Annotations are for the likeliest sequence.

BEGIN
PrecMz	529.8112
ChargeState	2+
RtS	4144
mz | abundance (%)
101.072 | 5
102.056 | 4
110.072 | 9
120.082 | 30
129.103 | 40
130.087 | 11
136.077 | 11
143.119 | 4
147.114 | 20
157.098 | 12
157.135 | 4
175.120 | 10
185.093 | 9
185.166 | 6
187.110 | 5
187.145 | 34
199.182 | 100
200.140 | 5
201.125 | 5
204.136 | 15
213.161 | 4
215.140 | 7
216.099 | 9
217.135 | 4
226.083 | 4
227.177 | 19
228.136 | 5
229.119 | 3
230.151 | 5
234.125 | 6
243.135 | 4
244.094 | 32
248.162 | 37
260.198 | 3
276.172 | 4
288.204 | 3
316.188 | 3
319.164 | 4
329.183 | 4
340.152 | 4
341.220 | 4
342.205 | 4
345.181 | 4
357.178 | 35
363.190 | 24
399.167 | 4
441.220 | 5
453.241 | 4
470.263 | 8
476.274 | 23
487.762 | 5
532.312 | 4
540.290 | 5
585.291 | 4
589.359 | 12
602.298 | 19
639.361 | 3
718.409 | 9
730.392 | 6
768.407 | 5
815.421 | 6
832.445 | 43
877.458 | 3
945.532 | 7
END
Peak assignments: 147.11 (y1 +K) | 248.16 (y2 +T) | 363.19 (y3 +D) | 476.27 (y4 +I) | 589.36 (y5 +I) | 718.41 (y6 +E) | 832.45 (y7 +N) | 945.53 (y8 +I) | 227.18 (b2 +LI) | 341.22 (b3 +N) | 470.26 (b4 +E) | 129.10 (y1-H2O) | 130.09 (y1-NH3) | 230.15 (y2-H2O) | 345.18 (y3-H2O) | 815.42 (y7-NH3) | 453.24 (b4-NH3) | 199.18 (a2) | 200.14 (int. IN-CO) | 201.13 (int. ID-CO) | 216.10 (int. NE-CO) | 226.08 (int. NE-H2O) | 228.14 (int. IN) | 229.12 (int. ID) | 243.14 (int. EI) | 244.09 (int. NE) | 342.21 (int. IID) | 357.18 (int. INE) | 102.06 (Imm-E)
Best hit: LINEIIDTK
Match confidence: high, 99%
Not ruled out: n/a
Formula: C47H83N11O16 | Error: +5.6 ppm | Matched intensity: 65% | Cleavages seen: 8 of 8 | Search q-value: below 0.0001 | Organism: Candida albicans
Likely also present: TINFGGTEEVVHER, charge 3, m/z 529.93; its peaks: 175.12 (y1) | 215.14 (b2) | 329.18 (b3) | 441.22 (y3) | 540.29 (y4) | 639.36 (y5) | 768.41 (y6)

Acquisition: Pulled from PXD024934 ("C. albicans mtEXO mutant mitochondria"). Biological source: Candida albicans. Recorded for this sample: material: isolated mitochondria; extract: FASP trypsin digest. The digestion used trypsin. Instrument: LTQ Orbitrap Elite (fragmentation by HCD).